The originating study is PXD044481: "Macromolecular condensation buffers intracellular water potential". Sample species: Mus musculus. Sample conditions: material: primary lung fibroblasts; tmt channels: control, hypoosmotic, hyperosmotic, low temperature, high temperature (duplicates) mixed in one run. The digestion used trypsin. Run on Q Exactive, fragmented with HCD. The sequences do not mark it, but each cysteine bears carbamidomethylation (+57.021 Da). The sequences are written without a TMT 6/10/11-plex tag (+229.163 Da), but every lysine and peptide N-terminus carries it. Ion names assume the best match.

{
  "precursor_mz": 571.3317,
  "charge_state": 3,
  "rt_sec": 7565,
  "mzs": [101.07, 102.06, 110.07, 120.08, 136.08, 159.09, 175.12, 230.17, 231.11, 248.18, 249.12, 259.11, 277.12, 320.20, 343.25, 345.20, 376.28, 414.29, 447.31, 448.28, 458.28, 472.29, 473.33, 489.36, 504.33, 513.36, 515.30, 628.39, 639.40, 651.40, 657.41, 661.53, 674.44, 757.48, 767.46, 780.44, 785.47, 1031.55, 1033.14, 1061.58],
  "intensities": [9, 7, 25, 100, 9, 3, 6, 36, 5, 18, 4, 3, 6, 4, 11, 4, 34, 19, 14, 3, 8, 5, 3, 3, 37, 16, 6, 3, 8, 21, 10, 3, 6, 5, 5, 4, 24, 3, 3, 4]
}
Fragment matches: 120.08 imm F, 504.33 y3, 230.17 intact tag, 376.28 y1, 785.47 b6, 651.40 y4, 414.29 b2, 513.36 b3, 447.31 y2, 343.25 b1, 657.41 b5, 101.07 imm Q, 639.40 b5-H2O, 102.06 imm E, 277.12 internal FE, 767.46 b6-H2O, 757.48 a6, 249.12 internal FE-CO, 780.44 y5, 1061.58 b8, 259.11 internal FE-H2O
Putative peptide: LAVGSQFEFGAK
Probability correct: 99%
Theoretical neutral mass: 1710.9711 Da; Error: +1.3 ppm; Bond coverage: 10 of 11; Organism: Mus musculus